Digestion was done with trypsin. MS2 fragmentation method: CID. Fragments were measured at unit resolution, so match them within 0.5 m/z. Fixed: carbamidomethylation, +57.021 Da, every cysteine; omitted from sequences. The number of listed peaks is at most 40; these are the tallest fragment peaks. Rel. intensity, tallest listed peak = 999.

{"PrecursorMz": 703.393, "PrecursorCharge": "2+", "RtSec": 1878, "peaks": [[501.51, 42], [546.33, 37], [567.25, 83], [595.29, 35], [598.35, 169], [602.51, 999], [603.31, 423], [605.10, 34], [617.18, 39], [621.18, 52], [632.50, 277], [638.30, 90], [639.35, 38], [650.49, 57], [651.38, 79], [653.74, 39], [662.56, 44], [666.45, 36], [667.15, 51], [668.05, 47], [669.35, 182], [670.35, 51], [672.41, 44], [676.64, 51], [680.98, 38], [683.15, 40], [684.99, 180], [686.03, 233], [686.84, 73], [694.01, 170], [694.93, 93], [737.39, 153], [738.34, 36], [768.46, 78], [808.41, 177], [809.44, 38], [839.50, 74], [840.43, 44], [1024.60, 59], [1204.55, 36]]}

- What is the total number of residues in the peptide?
  It contains 17 residues.

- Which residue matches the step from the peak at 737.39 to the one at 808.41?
  A gap of 71.02 fits alanine (A), residue mass 71.04.

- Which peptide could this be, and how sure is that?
  AAPAAGGAAVAPAPSVK, very strong

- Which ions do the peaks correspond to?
  567.25 = b8, 598.35 = y6, 632.50 = y15++, 638.30 = b9, 639.35 = b9 iso1, 651.38 = y7-H2O, 669.35 = y7, 670.35 = y7 iso1, 737.39 = b10, 738.34 = b10 iso1, 768.46 = y8, 808.41 = b11, 809.44 = b11 iso1, 839.50 = y9, 840.43 = y9 iso1, 1024.60 = y12

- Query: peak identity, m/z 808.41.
  You are looking at b11 at m/z 808.41, which corresponds to the first 11 residues (AAPAAGGAAVA), charge 1+.

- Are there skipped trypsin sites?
  There are none.